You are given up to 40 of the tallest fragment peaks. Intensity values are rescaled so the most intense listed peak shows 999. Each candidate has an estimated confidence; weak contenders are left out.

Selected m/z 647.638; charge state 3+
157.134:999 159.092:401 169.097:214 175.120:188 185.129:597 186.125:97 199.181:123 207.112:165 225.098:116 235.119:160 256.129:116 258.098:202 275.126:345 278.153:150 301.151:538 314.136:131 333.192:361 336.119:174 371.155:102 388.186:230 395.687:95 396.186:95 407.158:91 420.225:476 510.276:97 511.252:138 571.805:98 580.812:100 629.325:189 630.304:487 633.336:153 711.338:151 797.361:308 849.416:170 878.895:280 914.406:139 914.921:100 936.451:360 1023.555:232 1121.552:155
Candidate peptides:
- IAYGDANDK[+57.0215]SSENVSWK - 85%
Mods: carbamidomethylation on K9 | Explained intensity: 60% | Cleavages seen: 10 of 16 | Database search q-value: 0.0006 | Measured neutral mass: 1939.892 Da
Fragment ions:
m/z 157.13: a2
m/z 185.13: b2
m/z 301.15: int DK[+57.0215]
m/z 420.23: y3
m/z 159.09: immonium W
m/z 333.19: y2
m/z 936.45: y8
m/z 797.36: y14++
m/z 878.90: y15++
m/z 388.19: int DK[+57.0215]S
m/z 336.12: int YGD
m/z 849.42: y7
m/z 1121.55: y9
m/z 633.34: y5
m/z 711.34: y12++
m/z 914.41: y16++
m/z 407.16: int AYGD

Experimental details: Sample species: Bombyx mori. Sample details: material: whole animal; time: egg, freshly laid (white); stage: egg. The proteins were cleaved with trypsin. The measurements used Orbitrap Exploris 480 as the mass spectrometer and HCD for fragmentation.